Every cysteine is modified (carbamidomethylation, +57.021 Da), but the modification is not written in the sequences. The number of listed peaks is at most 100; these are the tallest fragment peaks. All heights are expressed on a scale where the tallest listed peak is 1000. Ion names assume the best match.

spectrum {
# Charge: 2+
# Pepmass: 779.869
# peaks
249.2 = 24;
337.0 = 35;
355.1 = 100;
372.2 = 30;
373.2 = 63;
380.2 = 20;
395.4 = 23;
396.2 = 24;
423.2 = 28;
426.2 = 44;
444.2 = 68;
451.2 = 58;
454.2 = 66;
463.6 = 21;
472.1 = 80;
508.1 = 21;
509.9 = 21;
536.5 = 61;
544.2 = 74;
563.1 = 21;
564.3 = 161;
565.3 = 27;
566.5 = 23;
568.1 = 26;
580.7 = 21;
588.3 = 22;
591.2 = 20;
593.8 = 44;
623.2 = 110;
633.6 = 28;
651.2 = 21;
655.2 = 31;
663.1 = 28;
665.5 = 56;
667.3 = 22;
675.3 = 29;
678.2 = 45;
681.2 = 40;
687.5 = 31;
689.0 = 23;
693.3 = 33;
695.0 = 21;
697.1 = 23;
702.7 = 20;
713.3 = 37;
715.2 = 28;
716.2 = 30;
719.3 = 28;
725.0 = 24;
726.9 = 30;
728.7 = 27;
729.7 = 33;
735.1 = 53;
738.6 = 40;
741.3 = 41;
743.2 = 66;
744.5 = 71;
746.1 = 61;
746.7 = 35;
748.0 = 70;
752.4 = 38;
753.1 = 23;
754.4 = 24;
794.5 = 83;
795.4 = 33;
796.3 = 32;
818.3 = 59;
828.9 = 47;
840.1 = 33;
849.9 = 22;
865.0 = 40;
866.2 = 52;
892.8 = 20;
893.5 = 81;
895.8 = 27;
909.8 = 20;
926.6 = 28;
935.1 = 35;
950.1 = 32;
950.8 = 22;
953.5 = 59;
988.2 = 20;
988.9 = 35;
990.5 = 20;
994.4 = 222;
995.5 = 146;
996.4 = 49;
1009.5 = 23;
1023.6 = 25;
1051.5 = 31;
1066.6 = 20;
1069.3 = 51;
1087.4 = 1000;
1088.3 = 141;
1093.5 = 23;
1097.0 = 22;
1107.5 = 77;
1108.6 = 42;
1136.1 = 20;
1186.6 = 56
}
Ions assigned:
m/z 508.1: y4
m/z 655.2: y5 +M(ox)
m/z 818.3: y6 +Y
m/z 990.5: y8 +TA
m/z 1087.4: y9 +P
m/z 1186.6: y10 +V
m/z 373.2: b3 +EGW
m/z 472.1: b4 +V
m/z 741.3: b7 +PTA
m/z 1051.5: b9 +YM(ox)
m/z 355.1: b3-H2O
m/z 454.2: b4-H2O
m/z 444.2: a4
m/z 1088.3: y9 M+1
Candidate sequences:
1. EGWVPTAYM(ox)TPYK - 98%
Mods: oxidation on M9; Bond coverage: 6 of 12; From protein: Myosin-3 (MYO3, P36006); Protein positions: 1169-1181; Species: Saccharomyces cerevisiae

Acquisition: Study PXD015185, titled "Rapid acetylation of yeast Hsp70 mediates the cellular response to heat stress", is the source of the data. Material from Saccharomyces cerevisiae was analysed. The study asks whether the yeast Hsp70 chaperone Ssa1 is differentially post-translationally modified after heat shock. Ssa1 from unstressed and heat-shocked (37 °C, 30 min) cells was analysed by LC-MS/MS. Interactomes of acetylation-mimic (4Q) and non-acetylatable (4R) Ssa1 mutants were compared by 18O-labelling quantitative proteomics. The sample was digested using trypsin. Fragment tolerance: 0.5 m/z.